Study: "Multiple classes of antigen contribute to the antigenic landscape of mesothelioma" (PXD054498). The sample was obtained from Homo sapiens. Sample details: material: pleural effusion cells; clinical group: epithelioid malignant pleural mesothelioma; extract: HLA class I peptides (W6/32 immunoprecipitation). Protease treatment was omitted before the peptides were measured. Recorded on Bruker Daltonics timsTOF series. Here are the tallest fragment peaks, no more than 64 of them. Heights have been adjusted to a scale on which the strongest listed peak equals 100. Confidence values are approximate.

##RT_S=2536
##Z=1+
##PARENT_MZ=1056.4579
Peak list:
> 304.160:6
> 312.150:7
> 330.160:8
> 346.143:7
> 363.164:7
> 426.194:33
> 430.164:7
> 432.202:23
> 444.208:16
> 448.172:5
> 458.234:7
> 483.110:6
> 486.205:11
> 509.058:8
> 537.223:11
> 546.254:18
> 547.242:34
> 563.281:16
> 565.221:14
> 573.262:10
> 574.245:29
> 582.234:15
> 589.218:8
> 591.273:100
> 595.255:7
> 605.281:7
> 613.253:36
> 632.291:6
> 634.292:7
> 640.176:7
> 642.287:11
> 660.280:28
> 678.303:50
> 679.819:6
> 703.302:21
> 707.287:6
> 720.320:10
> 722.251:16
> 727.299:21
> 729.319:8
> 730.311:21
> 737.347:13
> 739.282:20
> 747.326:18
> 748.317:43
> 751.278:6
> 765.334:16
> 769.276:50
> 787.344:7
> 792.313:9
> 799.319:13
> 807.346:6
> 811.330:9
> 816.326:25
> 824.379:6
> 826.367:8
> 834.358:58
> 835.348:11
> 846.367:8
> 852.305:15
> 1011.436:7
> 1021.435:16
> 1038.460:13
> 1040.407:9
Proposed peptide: DITNFSSSW
Estimated confidence: 99%
Alternatives: -
Modified residues: none; Cleavages seen: 5 of 8; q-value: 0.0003; Precursor neutral mass: 1055.451 Da
Ion assignments: {"y5": 613.253, "y6": 727.299, "b3": 330.160, "b4": 444.208, "b5": 591.273, "b6": 678.303, "b7": 765.334, "y4-H2O": 448.172, "b4-H2O": 426.194, "b5-H2O": 573.262, "b5-NH3": 574.245, "b7-H2O": 747.326, "b7-NH3": 748.317, "b8-H2O": 834.358, "b8-NH3": 835.348, "a5": 563.281, "a7": 737.347, "internal TNF": 363.164}